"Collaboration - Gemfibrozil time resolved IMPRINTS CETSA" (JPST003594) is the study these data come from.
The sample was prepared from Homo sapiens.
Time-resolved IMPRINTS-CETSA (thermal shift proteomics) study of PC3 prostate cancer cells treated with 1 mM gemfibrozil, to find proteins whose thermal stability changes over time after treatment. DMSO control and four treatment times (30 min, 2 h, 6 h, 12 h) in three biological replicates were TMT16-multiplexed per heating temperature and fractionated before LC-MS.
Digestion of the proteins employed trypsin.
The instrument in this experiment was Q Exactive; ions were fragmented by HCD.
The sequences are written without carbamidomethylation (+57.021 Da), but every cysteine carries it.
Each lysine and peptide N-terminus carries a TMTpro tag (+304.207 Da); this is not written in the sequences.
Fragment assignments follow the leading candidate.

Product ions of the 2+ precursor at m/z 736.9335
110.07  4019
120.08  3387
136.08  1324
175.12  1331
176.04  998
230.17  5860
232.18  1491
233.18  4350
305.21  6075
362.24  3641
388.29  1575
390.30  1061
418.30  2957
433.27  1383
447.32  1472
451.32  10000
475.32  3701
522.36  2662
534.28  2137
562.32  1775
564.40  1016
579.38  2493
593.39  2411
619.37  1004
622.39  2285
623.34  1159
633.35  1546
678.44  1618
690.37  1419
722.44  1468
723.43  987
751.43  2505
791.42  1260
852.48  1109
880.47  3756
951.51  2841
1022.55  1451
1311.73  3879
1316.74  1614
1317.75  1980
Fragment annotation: [(451.32, "y1 +K"), (522.36, "y2 +A"), (593.39, "y3 +A"), (722.44, "y4 +E"), (362.24, "b1 +G"), (475.32, "b2 +L"), (622.39, "b3 +F"), (751.43, "b4 +E"), (880.47, "b5 +E"), (951.51, "b6 +A"), (1022.55, "b7 +A"), (447.32, "a2"), (723.43, "a4"), (852.48, "a5"), (120.08, "imm F"), (305.21, "cleaved tag")]
Best hit: GLFEEAAK
Posterior probability: 99%
Runners-up: -
Calculated mass: 1471.8532 Da
Error: -0.5 ppm
Backbone bonds with an ion: 7 of 7
Protein: Nuclear pore complex protein Nup93 (NUP93, Q8N1F7)
Species: Homo sapiens
Observed mass: 1471.852 Da